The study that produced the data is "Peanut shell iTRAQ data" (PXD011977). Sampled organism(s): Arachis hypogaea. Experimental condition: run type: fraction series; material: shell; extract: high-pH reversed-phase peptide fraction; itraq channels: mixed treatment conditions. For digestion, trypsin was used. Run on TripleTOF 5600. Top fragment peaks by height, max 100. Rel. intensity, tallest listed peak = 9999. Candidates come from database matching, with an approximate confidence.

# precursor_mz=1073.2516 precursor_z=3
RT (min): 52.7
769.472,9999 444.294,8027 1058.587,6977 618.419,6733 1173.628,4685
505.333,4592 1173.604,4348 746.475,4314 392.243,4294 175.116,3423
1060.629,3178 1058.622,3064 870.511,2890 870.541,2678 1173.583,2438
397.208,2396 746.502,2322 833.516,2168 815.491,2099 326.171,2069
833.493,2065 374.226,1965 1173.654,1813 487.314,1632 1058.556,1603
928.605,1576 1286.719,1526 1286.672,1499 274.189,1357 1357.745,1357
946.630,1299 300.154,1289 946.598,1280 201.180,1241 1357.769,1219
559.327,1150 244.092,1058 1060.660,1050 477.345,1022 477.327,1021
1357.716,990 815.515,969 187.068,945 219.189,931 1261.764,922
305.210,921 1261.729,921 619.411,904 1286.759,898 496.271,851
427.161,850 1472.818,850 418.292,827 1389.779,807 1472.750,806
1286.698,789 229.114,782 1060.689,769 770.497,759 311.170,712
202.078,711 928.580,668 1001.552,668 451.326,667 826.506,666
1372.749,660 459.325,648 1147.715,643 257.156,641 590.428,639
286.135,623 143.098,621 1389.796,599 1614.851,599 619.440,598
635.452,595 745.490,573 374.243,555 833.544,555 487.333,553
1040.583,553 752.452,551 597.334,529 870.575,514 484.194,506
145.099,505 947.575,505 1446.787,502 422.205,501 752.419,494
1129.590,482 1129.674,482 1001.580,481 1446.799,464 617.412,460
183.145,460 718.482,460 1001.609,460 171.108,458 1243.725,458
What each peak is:
175.12 → y(1)
257.16 → y(2)-NH3
274.19 → y(2)
300.15 → internal GEL
326.17 → internal PLD
392.24 → b(1)
397.21 → internal PLDA
444.29 → y(4)
477.33 → a(2)
487.31 → b(2)-H2O
505.33 → b(2)
559.33 → y(5)
590.43 → a(3)
618.42 → b(3)
718.48 → a(4)
746.48 → b(4)
752.42 → y(7)-NH3
815.49 → b(5)-H2O
833.49 → b(5)
870.51 → y(8)
928.58 → b(6)-H2O
946.60 → b(6)
1001.55 → y(9)
1058.56 → y(10)
1060.63 → b(7)
1129.67 → b(8)-H2O
1173.58 → y(11)
1261.73 → b(9)
1286.67 → y(12)
1357.72 → y(13)
1372.75 → b(10)-NH3
1389.78 → b(10)
1446.79 → b(11)
1472.75 → y(14)
1614.85 → b(13)-H2O
Match: [iTRAQ8plex]-SIIQSLNSNQGGELDALDGMTPLDAVVR
Assignment confidence: 99%
Mods: an iTRAQ 8-plex tag on the N-terminus
Theoretical neutral mass: 3216.6603 Da
Mass error: +22.6 ppm
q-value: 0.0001
Order not shown by the fragments: S8-N9, G12-L14, T21-L23, A25-V26